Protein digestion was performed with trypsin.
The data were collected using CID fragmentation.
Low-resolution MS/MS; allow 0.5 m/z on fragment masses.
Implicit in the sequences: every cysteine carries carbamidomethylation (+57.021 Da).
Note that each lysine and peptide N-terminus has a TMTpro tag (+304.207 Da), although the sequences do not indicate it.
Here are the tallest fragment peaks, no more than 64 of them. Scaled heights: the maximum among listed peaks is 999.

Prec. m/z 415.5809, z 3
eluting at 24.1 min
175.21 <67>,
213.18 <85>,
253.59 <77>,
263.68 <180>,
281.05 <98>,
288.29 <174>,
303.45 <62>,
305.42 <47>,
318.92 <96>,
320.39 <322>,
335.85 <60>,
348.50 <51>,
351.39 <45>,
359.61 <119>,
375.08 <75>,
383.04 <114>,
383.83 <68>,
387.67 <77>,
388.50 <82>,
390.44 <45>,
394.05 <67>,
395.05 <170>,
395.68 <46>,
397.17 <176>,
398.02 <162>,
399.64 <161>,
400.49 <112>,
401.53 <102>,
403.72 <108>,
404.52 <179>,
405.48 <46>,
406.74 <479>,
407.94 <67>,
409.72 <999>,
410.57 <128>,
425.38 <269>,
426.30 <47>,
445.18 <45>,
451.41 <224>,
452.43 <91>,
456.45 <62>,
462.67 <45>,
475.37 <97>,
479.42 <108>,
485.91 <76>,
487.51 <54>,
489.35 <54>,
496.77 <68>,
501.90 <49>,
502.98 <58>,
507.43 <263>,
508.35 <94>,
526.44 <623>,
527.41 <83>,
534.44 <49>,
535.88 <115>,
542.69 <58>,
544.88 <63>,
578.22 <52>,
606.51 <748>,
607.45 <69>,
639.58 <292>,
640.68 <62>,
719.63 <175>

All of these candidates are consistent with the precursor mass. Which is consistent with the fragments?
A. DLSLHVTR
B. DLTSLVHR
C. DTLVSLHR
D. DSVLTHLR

Final answer: D, DSVLTHLR. In terms of matched b and y ions, the counts are 3 for A, 2 for B, 4 for C and 13 for D.

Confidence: almost certain
Matched peaks:
175.21 y1
263.68 y4^2
288.29 y2
320.39 y5^2
404.52 y7-H2O^2
409.72 precursor-H2O^3
425.38 y3
426.30 y3+i
479.42 a2 or b6^2
507.43 b2
508.35 b2+i
526.44 y4
527.41 y4+i
535.88 b7^2
606.51 b3
607.45 b3+i
639.58 y5
640.68 y5+i
719.63 b4